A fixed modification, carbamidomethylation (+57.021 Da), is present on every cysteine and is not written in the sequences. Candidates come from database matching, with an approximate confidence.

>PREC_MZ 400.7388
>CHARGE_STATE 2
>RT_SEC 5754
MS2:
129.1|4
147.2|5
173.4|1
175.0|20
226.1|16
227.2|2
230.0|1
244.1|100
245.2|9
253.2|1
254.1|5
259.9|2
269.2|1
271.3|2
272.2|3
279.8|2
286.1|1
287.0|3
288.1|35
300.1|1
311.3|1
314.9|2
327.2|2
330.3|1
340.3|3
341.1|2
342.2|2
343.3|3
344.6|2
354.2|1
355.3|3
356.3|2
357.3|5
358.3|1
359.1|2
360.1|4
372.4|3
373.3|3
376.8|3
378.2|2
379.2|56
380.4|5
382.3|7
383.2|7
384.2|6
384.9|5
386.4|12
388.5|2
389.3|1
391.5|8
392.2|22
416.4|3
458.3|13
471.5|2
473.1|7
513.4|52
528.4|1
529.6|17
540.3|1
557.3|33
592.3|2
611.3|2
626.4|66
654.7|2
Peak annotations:
244.1 y2 +PK
343.3 y3 +V
513.4 y5 +IG
626.4 y6 +I
175.0 b1 +(carb)-M
288.1 b2 +I
458.3 b4 +IG
557.3 b5 +V
129.1 y1-18
226.1 y2-18
373.3 a3
Match: (carb)-MIIGVPK (0.85)
Molecular formula: C36H65N9O9S; Calculated mass: 799.4626 Da; Matched intensity: 58%; Protein match: Alanine dehydrogenase (ald, Q08352); Residues: 1-7; Species: Bacillus subtilis; Neutral mass: 799.463 Da; Order taken from the database: I3-G4, P6-K7

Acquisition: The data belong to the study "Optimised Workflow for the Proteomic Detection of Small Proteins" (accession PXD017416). Species: Bacillus subtilis subsp. subtilis str. 168. Conditions of this sample: strain: 168 trp+; material: cells; extract: Lys-C digest; method: LTQ Orbitrap Elite, CID. Precursor fragmentation: CID. Low-resolution MS/MS; allow 0.5 m/z on fragment masses.